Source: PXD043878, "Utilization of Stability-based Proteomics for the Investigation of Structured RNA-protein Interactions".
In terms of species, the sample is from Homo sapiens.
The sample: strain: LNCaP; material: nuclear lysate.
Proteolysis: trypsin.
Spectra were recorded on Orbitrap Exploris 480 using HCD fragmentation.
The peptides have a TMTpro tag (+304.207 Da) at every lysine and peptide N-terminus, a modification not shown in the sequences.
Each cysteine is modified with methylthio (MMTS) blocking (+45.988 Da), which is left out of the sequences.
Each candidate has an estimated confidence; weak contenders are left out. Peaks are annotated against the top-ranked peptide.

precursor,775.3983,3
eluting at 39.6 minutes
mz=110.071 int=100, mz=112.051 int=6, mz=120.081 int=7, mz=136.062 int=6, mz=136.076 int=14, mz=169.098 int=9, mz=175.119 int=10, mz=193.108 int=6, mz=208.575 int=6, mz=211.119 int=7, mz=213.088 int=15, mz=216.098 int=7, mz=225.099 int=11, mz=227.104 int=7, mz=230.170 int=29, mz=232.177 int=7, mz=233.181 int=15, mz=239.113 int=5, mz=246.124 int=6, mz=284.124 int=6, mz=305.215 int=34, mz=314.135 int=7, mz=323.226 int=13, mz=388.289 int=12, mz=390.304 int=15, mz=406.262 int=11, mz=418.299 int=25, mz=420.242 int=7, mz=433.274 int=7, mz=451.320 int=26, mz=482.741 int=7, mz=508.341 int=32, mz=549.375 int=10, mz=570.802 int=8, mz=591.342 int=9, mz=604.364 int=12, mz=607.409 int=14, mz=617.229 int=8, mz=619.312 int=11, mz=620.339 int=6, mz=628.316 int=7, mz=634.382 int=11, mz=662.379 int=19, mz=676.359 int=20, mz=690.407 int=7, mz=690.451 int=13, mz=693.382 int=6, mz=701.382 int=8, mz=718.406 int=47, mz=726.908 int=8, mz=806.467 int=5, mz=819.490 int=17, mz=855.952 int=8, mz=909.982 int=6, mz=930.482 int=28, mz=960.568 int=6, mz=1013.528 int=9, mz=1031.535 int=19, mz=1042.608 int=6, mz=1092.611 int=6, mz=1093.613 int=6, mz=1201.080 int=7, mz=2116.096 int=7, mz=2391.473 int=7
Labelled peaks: 110.071 imm(H); 718.406 b4; 305.215 whole tag; 508.341 y2; 930.482 b6; 451.320 y1; 418.299 b1; 1031.535 b7; 819.490 y5-CH4SO; 390.304 a1; 213.088 internal PD; 607.409 y3; 690.451 y4-CH4SO; 604.364 b3; 619.312 b9-H2O^2; 225.099 internal HS; 1013.528 b7-H2O; 701.382 b4-NH3; 628.316 b9^2; 690.407 a4; 211.119 internal TH-CO; 314.135 internal PDT; 239.113 internal TH
Potential peptides:
1. LEGNPDTHSWEM[Oxidation]VGK (firm)
Formula: C89[13C]14H160N22[15N]4O32S
Precursor mass error: -1.4 ppm
Share of listed intensity explained: 56%
Bond coverage: 9 of 14
Protein match: Ubiquitin-associated protein 2-like (UBAP2L, Q14157)
Position in protein: 87-101
Organism: Homo sapiens